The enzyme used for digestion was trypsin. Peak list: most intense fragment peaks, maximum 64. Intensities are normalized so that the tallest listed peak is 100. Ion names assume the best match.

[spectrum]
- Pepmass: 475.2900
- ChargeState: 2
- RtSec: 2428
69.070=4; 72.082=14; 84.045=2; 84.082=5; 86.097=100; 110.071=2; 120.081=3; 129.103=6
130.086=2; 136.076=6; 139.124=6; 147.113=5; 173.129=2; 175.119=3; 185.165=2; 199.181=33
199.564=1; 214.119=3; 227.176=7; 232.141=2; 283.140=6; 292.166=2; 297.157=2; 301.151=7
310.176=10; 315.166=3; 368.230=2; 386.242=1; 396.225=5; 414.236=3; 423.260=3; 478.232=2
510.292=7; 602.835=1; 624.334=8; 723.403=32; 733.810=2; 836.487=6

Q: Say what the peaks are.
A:
m/z 147.113: y1 +K
m/z 310.176: y2 +Y
m/z 423.260: y3 +L
m/z 510.292: y4 +S
m/z 624.334: y5 +N
m/z 723.403: y6 +V
m/z 836.487: y7 +I
m/z 227.176: b2 +II
m/z 129.103: y1-H2O
m/z 130.086: y1-NH3
m/z 292.166: y2-H2O
m/z 199.181: a2
m/z 214.119: internal VN
m/z 283.140: internal VNS-H2O
m/z 297.157: internal NSL-H2O
m/z 301.151: internal VNS
m/z 315.166: internal NSL
m/z 414.236: internal IVNS
m/z 478.232: internal NSLY
m/z 72.082: Imm-V
m/z 84.082: Imm-K-NH3
m/z 86.097: Imm-L/I
m/z 136.076: Imm-Y

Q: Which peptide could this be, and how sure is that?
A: IIVNSLYK
Certainty: near certain, 99%

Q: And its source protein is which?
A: HATPase_c domain-containing protein (A0A5K4FAB9), residues 88 to 95 (other genes whose proteins hold it: 2).